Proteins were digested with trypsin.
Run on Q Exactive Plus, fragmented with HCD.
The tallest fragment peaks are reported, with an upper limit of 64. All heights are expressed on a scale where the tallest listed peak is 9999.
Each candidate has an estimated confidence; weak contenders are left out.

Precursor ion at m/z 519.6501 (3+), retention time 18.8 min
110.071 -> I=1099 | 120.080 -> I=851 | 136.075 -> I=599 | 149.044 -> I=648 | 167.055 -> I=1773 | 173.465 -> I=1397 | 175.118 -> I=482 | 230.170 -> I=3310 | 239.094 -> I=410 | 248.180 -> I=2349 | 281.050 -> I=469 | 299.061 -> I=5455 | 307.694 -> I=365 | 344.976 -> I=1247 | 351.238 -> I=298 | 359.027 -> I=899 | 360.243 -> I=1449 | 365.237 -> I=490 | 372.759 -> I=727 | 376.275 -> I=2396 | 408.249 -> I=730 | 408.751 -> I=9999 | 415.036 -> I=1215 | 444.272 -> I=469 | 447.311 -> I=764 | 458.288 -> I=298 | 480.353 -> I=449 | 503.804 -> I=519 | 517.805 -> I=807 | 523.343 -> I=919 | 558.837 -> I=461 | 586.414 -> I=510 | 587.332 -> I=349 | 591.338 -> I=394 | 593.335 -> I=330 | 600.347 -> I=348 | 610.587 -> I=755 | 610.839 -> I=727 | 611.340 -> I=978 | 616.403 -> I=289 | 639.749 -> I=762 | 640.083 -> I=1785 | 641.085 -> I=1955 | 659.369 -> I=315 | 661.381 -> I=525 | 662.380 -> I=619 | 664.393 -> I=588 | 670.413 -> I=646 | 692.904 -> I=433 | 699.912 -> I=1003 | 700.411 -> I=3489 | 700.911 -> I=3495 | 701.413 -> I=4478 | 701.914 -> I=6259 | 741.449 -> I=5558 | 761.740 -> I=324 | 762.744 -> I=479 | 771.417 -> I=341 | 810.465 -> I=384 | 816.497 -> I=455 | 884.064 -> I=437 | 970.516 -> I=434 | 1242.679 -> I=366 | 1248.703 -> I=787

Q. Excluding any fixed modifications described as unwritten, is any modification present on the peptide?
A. Yes, it bears a TMT 6/10/11-plex tag on the N-terminus, a TMT 6/10/11-plex tag on K1, deamidation on N4 and a TMT 6/10/11-plex tag on K8.

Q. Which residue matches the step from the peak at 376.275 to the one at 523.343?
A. A gap of 147.068 fits phenylalanine (F), residue mass 147.068.

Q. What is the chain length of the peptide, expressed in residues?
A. It has 8 residues.

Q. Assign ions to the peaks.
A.
376.275,y1+ +K[+229.1629]
523.343,y2+ +F
670.413,y3+ +F
741.449,y4+ +A
970.516,y7+ +GGN[+0.9840]
351.238,b3++ +[+229.1629]-K[+229.1629]GG
816.497,b4+ +N[+0.9840]
408.751,b4++
444.272,b5++ +A
517.805,b6++ +F
591.338,b7++ +F
120.080,Imm-F
230.170,whole tag

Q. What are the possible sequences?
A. [+229.1629]-K[+229.1629]GGN[+0.9840]AFFK[+229.1629]
Confidence: 99%

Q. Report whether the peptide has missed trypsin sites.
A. Yes: after K1 (1 in all).

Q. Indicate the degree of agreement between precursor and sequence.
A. The calculated m/z equals 519.6516; accordingly, the error equals -3.0 ppm.